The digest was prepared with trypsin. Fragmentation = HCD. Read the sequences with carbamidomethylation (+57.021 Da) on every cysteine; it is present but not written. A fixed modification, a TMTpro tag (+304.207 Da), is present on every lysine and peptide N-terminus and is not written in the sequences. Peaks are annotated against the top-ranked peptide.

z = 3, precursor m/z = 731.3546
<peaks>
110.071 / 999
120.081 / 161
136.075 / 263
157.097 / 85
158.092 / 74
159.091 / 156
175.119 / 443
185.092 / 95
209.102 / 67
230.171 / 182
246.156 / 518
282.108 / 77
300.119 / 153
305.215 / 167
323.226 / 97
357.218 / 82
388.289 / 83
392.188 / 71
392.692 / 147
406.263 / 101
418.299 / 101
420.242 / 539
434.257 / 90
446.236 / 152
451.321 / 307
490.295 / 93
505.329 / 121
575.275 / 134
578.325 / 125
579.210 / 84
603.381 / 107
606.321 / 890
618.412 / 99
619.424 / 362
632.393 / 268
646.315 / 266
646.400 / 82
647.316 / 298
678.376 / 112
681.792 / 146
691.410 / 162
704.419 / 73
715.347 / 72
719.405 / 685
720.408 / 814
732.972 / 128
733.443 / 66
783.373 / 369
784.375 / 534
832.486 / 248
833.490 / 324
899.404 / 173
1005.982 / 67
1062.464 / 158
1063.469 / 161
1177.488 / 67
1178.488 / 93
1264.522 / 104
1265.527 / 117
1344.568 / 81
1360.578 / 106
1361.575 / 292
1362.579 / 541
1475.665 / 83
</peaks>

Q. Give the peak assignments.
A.
175.119: y1
246.156: y2
446.236: y4
575.275: y5
646.315: y6
783.373: y7
392.188: y7²⁺
1360.578: y12
420.242: b1
606.321: b2
719.405: b3
832.486: b4
158.092: y1-NH3
578.325: a2
691.410: a3
157.097: internal-PS-CO
185.092: internal-PS
209.102: internal-HA
282.108: internal-PSD-H2O
300.119: internal-PSD
110.071: H immonium
136.075: Y immonium
159.091: W immonium
305.215: cleaved tag

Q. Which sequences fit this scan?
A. DWILPSDYDHAEAEAR, almost certain